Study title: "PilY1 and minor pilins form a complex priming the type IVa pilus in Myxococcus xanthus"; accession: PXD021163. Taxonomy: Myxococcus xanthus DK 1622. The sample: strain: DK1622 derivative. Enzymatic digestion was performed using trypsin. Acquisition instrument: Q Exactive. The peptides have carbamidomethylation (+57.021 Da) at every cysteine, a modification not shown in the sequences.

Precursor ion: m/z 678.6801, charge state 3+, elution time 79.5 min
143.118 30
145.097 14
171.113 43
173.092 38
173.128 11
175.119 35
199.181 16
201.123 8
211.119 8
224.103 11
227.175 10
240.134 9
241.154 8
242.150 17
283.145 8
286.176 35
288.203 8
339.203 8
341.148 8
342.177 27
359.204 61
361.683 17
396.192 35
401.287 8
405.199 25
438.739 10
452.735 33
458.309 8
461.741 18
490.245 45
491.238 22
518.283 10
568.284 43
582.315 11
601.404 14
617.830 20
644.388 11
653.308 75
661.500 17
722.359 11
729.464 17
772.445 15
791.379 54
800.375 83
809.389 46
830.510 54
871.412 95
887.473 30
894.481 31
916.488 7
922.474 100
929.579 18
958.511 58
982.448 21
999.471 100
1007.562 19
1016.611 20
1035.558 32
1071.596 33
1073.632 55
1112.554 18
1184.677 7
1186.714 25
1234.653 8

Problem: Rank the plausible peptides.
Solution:
* ARPENPGSLIQAFYMPSR (confidence 0.99)

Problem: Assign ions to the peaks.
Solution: [(173.128, "SL-CO internal"), (175.119, "y1"), (199.181, "LI-CO internal"), (201.123, "SL internal"), (211.119, "b2-NH3"), (227.175, "LI internal"), (242.150, "IQ internal"), (341.148, "PEN internal"), (342.177, "y3-NH3"), (359.204, "y3"), (361.683, "b7^2"), (396.192, "b8-H2O^2"), (405.199, "b8^2"), (452.735, "b9-H2O^2"), (461.741, "b9^2"), (490.245, "y4"), (491.238, "y8-H2O^2"), (518.283, "b10^2"), (568.284, "b5"), (582.315, "b11^2"), (617.830, "b12^2"), (653.308, "y5"), (722.359, "b7"), (791.379, "b8-H2O"), (800.375, "y6"), (809.389, "b8"), (871.412, "y7"), (894.481, "a9"), (922.474, "b9"), (982.448, "y8-NH3"), (999.471, "y8"), (1007.562, "a10"), (1035.558, "b10"), (1112.554, "y9"), (1234.653, "b12")]
Likely also present: AVLGSVTQSLLLR, charge 2, m/z 678.92; its peaks: b2 171.113, y2 288.203, y3 401.287, y5 601.404, y6 729.464, y7 830.510, y8 929.579, y9 1016.611, y10 1073.632, y11 1186.714